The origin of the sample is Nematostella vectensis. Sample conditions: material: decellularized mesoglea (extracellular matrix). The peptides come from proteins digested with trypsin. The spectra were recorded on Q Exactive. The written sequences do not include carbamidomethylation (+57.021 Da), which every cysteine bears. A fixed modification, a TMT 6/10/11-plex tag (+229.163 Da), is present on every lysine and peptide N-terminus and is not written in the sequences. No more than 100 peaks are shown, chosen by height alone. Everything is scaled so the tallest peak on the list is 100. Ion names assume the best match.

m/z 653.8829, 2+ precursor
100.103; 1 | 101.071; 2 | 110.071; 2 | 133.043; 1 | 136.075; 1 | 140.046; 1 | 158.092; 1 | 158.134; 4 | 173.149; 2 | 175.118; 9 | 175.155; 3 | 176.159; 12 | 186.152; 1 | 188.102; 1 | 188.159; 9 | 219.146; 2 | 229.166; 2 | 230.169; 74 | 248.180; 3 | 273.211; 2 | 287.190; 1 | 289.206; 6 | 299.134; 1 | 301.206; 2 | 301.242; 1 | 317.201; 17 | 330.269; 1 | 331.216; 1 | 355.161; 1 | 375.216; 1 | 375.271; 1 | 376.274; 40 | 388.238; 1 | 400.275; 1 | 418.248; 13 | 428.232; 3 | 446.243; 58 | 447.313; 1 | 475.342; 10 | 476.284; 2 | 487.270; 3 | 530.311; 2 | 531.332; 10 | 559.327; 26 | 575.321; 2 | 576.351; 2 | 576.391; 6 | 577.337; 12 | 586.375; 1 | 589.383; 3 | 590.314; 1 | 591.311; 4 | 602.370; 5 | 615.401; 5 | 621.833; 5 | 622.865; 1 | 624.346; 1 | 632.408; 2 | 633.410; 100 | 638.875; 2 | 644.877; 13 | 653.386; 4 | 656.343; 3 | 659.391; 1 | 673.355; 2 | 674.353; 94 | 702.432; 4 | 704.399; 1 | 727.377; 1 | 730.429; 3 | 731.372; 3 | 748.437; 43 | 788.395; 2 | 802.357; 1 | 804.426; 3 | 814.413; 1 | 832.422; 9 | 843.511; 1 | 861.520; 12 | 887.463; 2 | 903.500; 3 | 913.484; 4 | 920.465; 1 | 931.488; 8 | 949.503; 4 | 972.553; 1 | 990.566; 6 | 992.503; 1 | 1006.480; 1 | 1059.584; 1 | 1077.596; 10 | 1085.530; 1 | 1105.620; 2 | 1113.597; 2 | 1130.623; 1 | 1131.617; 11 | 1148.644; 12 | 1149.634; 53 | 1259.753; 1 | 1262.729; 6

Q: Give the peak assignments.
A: 376.274 (y1); 475.342 (y2); 576.391 (y3); 633.410 (y4); 748.437 (y5); 861.520 (y6); 990.566 (y7); 317.201 (b1); 446.243 (b2); 559.327 (b3); 674.353 (b4); 731.372 (b5); 832.422 (b6); 931.488 (b7); 615.401 (y4-H2O); 730.429 (y5-H2O); 843.511 (y6-H2O); 972.553 (y7-H2O); 487.270 (y7-NH3 2+); 428.232 (b2-H2O); 656.343 (b4-H2O); 814.413 (b6-H2O); 913.484 (b7-H2O); 289.206 (a1); 418.248 (a2); 531.332 (a3); 804.426 (a6); 903.500 (a7); 644.877 (precursor-H2O 2+); 230.169 (intact tag)

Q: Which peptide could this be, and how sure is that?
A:
* SEIN[Deamidated]GTVK, near certain

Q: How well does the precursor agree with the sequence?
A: That is an error of -2.5 ppm, since the calculated m/z is 653.8846.

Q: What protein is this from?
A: MHD domain-containing protein (NEMVEDRAFT_v1g162648, A7RTW3), residues 192 to 199.